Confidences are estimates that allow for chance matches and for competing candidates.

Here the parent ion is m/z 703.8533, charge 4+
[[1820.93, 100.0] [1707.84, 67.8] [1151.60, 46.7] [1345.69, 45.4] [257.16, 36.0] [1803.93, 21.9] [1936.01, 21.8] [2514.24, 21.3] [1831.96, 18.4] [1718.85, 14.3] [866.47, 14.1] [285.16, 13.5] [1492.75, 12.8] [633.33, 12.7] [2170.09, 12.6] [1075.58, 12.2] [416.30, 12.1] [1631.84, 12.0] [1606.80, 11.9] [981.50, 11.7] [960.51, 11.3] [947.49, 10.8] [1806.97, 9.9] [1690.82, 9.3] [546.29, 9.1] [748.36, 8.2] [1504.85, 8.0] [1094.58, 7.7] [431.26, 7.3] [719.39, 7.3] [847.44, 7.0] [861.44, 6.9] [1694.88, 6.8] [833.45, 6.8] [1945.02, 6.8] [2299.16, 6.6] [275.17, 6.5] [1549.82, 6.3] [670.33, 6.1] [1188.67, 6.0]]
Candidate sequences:
1) LGQSQESYDKQFLRDWLTAN[+0.9840]GVAGK, 0.85
PTMs: deamidation on N20 | Molecular formula: C124H190N34O41 | Explained intensity: 16% | Cleavages seen: 7 of 24 | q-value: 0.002 | Order taken from the database: L1-Q3, S4-Q5, S7-Y8, D9-A19, G21-V22, A23-K25
Matched peaks: {"y3-H2O": 257.16, "y3": 275.17, "y5": 431.26, "y6": 546.29, "y17++": 960.51, "y19": 2170.09, "y20": 2299.16, "y22": 2514.24}

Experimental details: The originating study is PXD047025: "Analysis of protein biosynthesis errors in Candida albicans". Species of origin: Candida albicans. The sample: strain: T0; genotype: wild type; material: cells; medium: YPD; time: exponential phase (OD 1.0-1.5). Proteolytic enzyme: trypsin. Analysis was carried out on Q Exactive.